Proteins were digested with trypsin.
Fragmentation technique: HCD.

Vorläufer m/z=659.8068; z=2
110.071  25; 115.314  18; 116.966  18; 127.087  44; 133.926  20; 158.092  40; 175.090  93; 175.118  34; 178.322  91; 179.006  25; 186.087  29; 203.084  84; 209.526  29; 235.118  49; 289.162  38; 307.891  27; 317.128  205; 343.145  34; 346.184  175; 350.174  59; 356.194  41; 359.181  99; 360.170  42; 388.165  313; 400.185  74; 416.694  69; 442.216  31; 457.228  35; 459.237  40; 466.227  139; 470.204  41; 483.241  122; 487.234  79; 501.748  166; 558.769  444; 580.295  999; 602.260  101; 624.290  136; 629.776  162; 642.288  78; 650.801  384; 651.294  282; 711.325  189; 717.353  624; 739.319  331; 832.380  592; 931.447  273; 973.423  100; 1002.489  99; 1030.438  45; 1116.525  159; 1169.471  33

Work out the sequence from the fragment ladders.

With a charge of 2+, the precursor at m/z 659.8068 amounts to 1317.599 Da as a neutral molecule.

y series, C-terminal residue first, counted from water plus a proton (19.018):
y1 175.118: +156.100 = R
y(n) 289.162: +114.044 = possibly N, or G + G
y(n) 346.184: +57.022 = G
y(n) 483.241: +137.057 = H
y(n) 580.295: +97.054 = P
y(n) 717.353: +137.058 = H
y(n) 832.380: +115.027 = D
y(n) 931.447: +99.067 = V
y(n) 1002.489: +71.042 = A
y(n) 1116.525: +114.036 = N
Gap from the last y ion to MH+: 202.08 = maybe A + M, or T + T; order not shown

b ions in order from the N-terminus, measured from a proton (1.007):
b2 203.084: +202.077 = maybe A + M, or D + S, or T + T; order not shown
b3 317.128: +114.044 = N
b4 388.165: +71.037 = A
b5 487.234: +99.069 = V
b6 602.260: +115.026 = D
b7 739.319: +137.059 = H
b9 973.423: +234.104 = maybe A + Y, or F + S, or H + P; order not shown

Result: [202.077 Da]NAVDHPHG[114.044 Da]R, incomplete where a mass is shown.

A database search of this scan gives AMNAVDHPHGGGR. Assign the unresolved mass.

AM accounts for the 202.077 gap (calc. 202.078).
GG accounts for the 114.044 gap (calc. 114.043).
Its calculated mass is 1317.600 Da, and the precursor gives 1317.599.

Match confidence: 0.99
Fragment matches: 175.118 [y1], 289.162 [y3], 346.184 [y4], 483.241 [y5], 580.295 [y6], 717.353 [y7], 359.181 [y7++], 832.380 [y8], 416.694 [y8++], 931.447 [y9], 466.227 [y9++], 1002.489 [y10], 501.748 [y10++], 1116.525 [y11], 558.769 [y11++], 624.290 [y12++], 203.084 [b2], 317.128 [b3], 388.165 [b4], 487.234 [b5], 602.260 [b6], 739.319 [b7], 973.423 [b9], 158.092 [y1-NH3], 457.228 [y9-H2O++], 470.204 [b5-NH3], 175.090 [a2], 360.170 [a4], 459.237 [a5], 711.325 [a7], 650.801 [precursor-H2O++], 651.294 [precursor-NH3++], 186.087 [int NA], 235.118 [int HP], 400.185 [int NAVD], 110.071 [imm H]